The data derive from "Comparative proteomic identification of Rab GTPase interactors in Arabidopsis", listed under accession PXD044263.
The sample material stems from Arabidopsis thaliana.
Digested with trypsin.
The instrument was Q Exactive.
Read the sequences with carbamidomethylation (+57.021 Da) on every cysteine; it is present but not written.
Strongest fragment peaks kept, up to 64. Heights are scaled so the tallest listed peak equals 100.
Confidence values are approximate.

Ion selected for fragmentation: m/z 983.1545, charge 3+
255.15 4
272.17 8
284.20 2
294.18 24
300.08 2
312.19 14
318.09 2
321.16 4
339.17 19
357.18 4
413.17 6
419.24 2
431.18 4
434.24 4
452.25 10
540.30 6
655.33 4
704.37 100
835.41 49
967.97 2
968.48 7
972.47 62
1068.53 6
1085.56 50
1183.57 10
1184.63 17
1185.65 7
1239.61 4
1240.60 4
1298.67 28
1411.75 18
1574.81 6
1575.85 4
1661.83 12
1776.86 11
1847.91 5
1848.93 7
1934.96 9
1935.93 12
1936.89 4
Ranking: {"SAPTILDDSLSADSYLNVLHMPSTFPR": "99%"}
Modified residues: none | Chemical formula: C130H203N33O43S | Calculated monoisotopic mass: 2946.4433 Da | Mass error: -0.6 ppm | Explained intensity: 89% | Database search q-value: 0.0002
Peak annotations: 255.15 = y2-NH3 | 272.17 = y2 | 294.18 = internal-PTI-H2O | 300.08 = internal-DDS-H2O | 312.19 = internal-PTI | 318.09 = internal-DDS | 339.17 = b4-H2O | 357.18 = b4 | 419.24 = y3 | 431.18 = internal-LDDS | 452.25 = b5-H2O | 540.30 = internal-PTILD | 655.33 = internal-PTILDD | 704.37 = y6 | 835.41 = y7 | 967.97 = y17(2+) | 972.47 = y8 | 1068.53 = y9-NH3 | 1085.56 = y9 | 1184.63 = y10 | 1239.61 = y22(2+) | 1298.67 = y11 | 1411.75 = y12 | 1574.81 = y13 | 1661.83 = y14 | 1776.86 = y15 | 1847.91 = y16 | 1848.93 = y16+i | 1934.96 = y17